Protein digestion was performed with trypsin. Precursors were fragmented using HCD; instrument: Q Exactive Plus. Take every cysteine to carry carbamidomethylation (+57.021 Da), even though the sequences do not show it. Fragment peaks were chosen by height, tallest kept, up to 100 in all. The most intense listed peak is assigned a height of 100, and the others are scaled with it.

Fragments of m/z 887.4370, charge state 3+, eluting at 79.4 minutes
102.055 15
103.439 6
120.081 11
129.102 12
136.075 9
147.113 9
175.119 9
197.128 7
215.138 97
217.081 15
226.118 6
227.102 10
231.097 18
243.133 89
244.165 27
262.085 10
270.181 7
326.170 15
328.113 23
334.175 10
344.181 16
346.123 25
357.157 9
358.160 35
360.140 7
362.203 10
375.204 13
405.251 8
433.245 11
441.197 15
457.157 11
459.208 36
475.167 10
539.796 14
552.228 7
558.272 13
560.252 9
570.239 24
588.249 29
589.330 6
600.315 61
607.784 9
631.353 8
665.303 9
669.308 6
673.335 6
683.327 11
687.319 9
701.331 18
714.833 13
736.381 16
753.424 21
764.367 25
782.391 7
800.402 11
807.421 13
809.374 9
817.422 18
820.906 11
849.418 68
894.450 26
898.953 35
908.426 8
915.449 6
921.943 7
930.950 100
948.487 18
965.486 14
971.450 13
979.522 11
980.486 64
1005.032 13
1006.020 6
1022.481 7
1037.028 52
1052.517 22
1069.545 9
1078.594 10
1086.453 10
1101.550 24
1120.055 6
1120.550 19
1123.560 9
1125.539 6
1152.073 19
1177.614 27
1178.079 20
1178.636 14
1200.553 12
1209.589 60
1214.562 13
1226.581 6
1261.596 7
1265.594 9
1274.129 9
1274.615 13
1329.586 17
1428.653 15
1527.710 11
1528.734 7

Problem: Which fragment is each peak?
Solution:
102.055  E immonium
129.102  y1-H2O
136.075  Y immonium
147.113  y1
215.138  a2
217.081  DT internal
226.118  PQ internal
231.097  TE internal
243.133  b2
244.165  y2
270.181  GIV internal
326.170  TEL-H2O internal
328.113  EDT-H2O internal
334.175  YGI internal
344.181  TEL internal
346.123  EDT internal
357.157  PQM internal
358.160  b3
375.204  y3
433.245  LVYG internal
441.197  b4-H2O
459.208  b4
475.167  EDTE internal
560.252  a5
570.239  b5-H2O
588.249  b5
600.315  y5
607.784  y10++
665.303  y11++
673.335  a6
683.327  b6-H2O
701.331  b6
714.833  y12++
764.367  y13++
782.391  b7-H2O
800.402  b7
817.422  y15-CH4SO++
820.906  y14++
849.418  y15++
898.953  y16-CH4SO++
921.943  y16-H2O++
930.950  y16++
948.487  y17-CH4SO++
971.450  y8
980.486  y17++
1005.032  y18-CH4SO++
1022.481  b18-NH3++
1037.028  y18++
1069.545  y19-CH4SO++
1101.550  y19++
1152.073  y20++
1200.553  b21-NH3++
1209.589  y21++
1214.562  y10
1265.594  y22-NH3++
1329.586  y11
1428.653  y12
1527.710  y13

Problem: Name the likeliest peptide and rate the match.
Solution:
- LEDTELVYGIVVDKDM[+15.9949]SHPQMPK, 99%

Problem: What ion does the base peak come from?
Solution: At m/z 930.950 the ion is y16++, which denotes the last 16 residues (YGIVVDKDMSHPQMPK), charge 2+.

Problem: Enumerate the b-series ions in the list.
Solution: b2, b3, b4, b5, b6 and b7.

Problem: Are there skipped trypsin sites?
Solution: The sequence shows 1: after K14.